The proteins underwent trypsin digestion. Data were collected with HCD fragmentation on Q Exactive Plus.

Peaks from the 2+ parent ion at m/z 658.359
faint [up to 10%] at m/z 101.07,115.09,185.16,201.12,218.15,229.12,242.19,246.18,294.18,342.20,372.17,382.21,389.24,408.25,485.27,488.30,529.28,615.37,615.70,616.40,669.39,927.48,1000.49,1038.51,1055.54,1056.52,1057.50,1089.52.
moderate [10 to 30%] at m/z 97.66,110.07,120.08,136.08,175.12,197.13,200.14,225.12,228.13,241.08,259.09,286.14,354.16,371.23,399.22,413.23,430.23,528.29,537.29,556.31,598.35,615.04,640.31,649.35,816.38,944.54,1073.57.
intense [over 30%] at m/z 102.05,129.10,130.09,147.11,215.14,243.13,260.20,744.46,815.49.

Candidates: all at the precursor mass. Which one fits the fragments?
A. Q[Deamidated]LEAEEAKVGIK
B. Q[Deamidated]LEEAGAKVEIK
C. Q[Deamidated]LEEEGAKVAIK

B. Ion types: b and y; matched: 9 for A, 15 for B and 10 for C.

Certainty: 0.99
Fragment matches:
m/z 129.10: y1-18
m/z 147.11: y1
m/z 215.14: a2
m/z 260.20: y2
m/z 815.49: y8
m/z 102.05: a1
m/z 744.46: y7
m/z 243.13: b2
m/z 130.09: y1-17
m/z 649.35: precursor-18(2+)
m/z 225.12: b2-18
m/z 944.54: y9
m/z 1073.57: y10
m/z 200.14: internal AK
m/z 354.16: b3-18
m/z 259.09: internal EE
m/z 537.29: y10(2+)
m/z 528.29: y10-18(2+)
m/z 241.08: internal EE-18
m/z 371.23: y3-18
m/z 616.40: y5
m/z 927.48: b9
m/z 1056.52: b10
m/z 1038.51: b10-18
m/z 229.12: internal VE
m/z 242.19: y2-18
m/z 488.30: y4
m/z 389.24: y3
m/z 372.17: b3
m/z 201.12: internal VE-28
m/z 408.25: y8(2+)
m/z 342.20: internal VEI